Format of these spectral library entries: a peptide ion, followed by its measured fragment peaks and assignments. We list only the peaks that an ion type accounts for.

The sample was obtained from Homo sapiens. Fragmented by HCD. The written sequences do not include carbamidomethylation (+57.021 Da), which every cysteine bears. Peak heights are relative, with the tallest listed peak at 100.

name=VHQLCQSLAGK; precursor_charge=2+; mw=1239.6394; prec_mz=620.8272
m/z (Th) | Intensity | annotation
---: | ---: | ---:
110.071 | 22 | imm(H)
129.102 | 25 | y1-H2O
130.086 | 8 | y1-NH3
133.043 | 5 | imm(C(cam))
147.113 | 15 | y1
186.124 | 9 | y2-H2O
204.134 | 42 | y2
209.140 | 29 | a2
237.135 | 100 | b2
266.125 | 16 | HQ internal
275.171 | 32 | y3
289.097 | 5 | CQ internal
365.193 | 35 | b3
376.131 | 5 | CQS internal
388.255 | 13 | y4
402.179 | 8 | QLC internal
475.287 | 12 | y5
Est. probability: 99%

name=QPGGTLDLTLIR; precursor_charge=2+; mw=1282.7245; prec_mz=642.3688
m/z (Th) | Intensity | annotation
---: | ---: | ---:
101.071 | 2 | a1
175.119 | 11 | y1
208.108 | 7 | b2-H2O
209.092 | 7 | b2-NH3
288.203 | 2 | y2
401.286 | 5 | y3
424.182 | 10 | b5-NH3
502.334 | 8 | y4
615.418 | 10 | y5
633.363 | 100 | p-H2O²⁺
730.445 | 29 | y6
843.530 | 14 | y7
1001.599 | 2 | y9
1040.608 | 2 | y10-H2O
1058.621 | 12 | y10
Est. probability: 99%